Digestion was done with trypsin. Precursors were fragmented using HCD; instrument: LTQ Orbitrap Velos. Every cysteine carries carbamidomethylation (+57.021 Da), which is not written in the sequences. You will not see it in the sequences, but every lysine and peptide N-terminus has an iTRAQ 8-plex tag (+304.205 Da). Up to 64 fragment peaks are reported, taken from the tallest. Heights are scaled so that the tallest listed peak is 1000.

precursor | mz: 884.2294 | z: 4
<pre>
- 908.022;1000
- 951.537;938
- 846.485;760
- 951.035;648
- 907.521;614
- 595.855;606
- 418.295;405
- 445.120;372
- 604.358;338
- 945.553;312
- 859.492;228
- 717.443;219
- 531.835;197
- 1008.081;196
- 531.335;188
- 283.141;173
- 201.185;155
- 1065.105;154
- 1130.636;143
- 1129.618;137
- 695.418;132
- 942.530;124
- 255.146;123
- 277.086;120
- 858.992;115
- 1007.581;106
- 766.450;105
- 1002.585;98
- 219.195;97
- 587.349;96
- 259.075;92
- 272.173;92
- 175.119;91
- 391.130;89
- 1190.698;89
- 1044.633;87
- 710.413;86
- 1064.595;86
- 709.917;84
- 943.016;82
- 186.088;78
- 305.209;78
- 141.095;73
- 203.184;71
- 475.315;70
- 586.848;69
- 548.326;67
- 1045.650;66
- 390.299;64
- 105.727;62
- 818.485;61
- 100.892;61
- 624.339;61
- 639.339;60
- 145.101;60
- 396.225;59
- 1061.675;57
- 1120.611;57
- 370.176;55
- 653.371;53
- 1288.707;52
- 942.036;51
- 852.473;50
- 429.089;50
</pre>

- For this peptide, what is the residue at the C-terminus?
  Arginine [R].

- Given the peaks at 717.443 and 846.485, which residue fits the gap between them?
  Measured gap 129.042 versus residue mass 129.043: a match to glutamate (E).

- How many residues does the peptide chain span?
  The peptide has 29 residues.

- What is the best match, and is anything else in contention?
  1) IGELEVGQM(ox)ENISPGQIIDEPIRPVNIPR - very strong, 99%

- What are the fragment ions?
  175.119 = y1, 186.088 = int GQ, 255.146 = y2-NH3, 259.075 = int M(ox)E-H2O, 272.173 = y2, 277.086 = int M(ox)E, 283.141 = int PGQ, 305.209 = intact tag, 370.176 = int SPGQ, 390.299 = a1, 391.130 = int M(ox)EN, 396.225 = int PGQI, 418.295 = b1, 475.315 = b2, 531.335 = y9++, 531.835 = y9++ iso1, 586.848 = y10-H2O++, 587.349 = y10-NH3++, 595.855 = y10++, 604.358 = b3, 624.339 = int PGQIID, 653.371 = y11++, 695.418 = y6, 709.917 = y12++, 710.413 = y12++ iso1, 717.443 = b4, 766.450 = y13++, 818.485 = a5, 846.485 = b5, 858.992 = y15++, 859.492 = y15++ iso1, 907.521 = y16++, 908.022 = y16++ iso1, 942.036 = y17-H2O++, 942.530 = y17-NH3++, 943.016 = y17-NH3++ iso1, 945.553 = b6, 951.035 = y17++, 951.537 = y17++ iso1, 1002.585 = b7, 1007.581 = y18++, 1008.081 = y18++ iso1, 1044.633 = y9-NH3, 1045.650 = y9-NH3 iso1, 1061.675 = y9, 1064.595 = y19++, 1065.105 = y19++ iso1, 1120.611 = y20-NH3++, 1130.636 = b8, 1190.698 = y10, 1288.707 = y11-NH3

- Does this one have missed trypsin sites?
  None present.

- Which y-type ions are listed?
  y1, y2, y6, y9, y10, y11, y12, y13, y15, y16, y17, y18 and y19.

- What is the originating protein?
  Unconventional myosin-Va (Myo5a, Q9QYF3, Rattus norvegicus), residues 1413 to 1441.

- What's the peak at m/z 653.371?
  m/z 653.371 is assigned as y11++, that is, the last 11 residues (DEPIRPVNIPR), charge 2+.